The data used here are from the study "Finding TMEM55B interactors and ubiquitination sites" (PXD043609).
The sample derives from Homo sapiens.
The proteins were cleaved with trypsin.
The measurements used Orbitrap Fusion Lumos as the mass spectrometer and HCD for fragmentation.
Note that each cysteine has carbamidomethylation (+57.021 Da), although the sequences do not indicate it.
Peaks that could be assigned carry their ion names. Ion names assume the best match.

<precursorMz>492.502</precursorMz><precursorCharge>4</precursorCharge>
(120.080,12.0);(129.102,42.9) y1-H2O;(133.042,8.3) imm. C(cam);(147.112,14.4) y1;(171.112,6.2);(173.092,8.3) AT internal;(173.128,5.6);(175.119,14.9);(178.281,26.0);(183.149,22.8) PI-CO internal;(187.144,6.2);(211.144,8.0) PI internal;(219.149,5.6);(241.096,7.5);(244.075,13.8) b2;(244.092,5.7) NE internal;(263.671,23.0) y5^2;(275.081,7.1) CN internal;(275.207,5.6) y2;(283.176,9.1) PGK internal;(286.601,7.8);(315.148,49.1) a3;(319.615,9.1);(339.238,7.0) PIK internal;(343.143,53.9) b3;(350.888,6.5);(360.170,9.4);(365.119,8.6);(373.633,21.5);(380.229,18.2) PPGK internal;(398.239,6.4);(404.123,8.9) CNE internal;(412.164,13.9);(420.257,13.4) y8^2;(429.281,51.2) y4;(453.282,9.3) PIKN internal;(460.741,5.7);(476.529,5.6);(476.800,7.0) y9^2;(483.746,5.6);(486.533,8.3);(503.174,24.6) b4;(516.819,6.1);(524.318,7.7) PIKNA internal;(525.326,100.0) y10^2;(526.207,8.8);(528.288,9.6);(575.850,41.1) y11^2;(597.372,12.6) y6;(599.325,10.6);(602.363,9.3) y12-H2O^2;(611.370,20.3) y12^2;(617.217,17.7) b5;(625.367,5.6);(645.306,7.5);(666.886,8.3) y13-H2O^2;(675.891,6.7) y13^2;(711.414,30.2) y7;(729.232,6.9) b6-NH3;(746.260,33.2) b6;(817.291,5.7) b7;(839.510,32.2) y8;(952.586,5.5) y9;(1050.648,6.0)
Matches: {"(+26)-CGVCNEATPIKNAPPGKK": "high, 90%"}
PTMs: an acetaldehyde adduct on the N-terminus
Theoretical neutral mass: 1965.9765 Da
Matched intensity: 75%
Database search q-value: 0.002
Source protein: Type 1 phosphatidylinositol 4,5-bisphosphate 4-phosphatase (PIP4P1, Q86T03)
Position in protein: 104-121
Taxon: Homo sapiens
Measured neutral mass: 1965.979 Da
Stretches of unproven order: C1-G2, P15-G16